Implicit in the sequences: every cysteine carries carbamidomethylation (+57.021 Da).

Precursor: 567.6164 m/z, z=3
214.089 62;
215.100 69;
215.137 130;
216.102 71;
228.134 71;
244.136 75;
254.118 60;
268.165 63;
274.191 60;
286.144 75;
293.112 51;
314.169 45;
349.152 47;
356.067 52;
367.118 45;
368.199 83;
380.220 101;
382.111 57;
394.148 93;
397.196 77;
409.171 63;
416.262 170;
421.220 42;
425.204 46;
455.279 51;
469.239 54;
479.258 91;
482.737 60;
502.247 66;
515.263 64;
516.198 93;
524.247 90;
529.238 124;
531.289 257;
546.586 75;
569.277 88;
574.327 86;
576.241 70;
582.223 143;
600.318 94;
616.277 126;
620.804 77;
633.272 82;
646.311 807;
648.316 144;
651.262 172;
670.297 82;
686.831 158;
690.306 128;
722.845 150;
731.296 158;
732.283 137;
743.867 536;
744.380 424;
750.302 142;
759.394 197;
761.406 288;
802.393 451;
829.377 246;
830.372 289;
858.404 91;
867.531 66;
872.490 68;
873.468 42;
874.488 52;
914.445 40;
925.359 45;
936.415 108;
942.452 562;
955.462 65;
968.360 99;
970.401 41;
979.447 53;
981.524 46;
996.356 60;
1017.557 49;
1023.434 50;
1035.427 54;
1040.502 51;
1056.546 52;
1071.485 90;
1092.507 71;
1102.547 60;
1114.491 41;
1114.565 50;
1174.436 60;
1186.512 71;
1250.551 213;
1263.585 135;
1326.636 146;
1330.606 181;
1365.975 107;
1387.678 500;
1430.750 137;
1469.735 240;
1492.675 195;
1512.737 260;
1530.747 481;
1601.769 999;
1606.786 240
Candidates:
#1 VDVERDN(deam)LIDDLQR	0.95
Precursor mass error: -6.1 ppm
Explained intensity: 34%
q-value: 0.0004
Neutral mass: 1699.827 Da
Order not shown by the fragments: E4-R5, D6-N7, L12-R14
Explained peaks:
- 1601.769: y13
- 646.311: y5
- 942.452: b8
- 743.867: y12^2
- 1387.678: y11
- 531.289: y4
- 829.377: b7
- 1469.735: y12-NH3
- 759.394: y6
- 416.262: y3
- 215.100: b2
- 872.490: y7
- 1102.547: y9
- 425.204: b4-H2O
- 314.169: b3

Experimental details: The sample derives from Mus musculus. Experimental condition: material: sperm from caudal epididymis; time: 8 weeks old; multiplexed genotypes: Tmem232 knockout and wild type. Proteins were digested with trypsin. Measured on timsTOF Pro. Where isotope peaks gave a fragment's charge, it was converted to its singly charged m/z.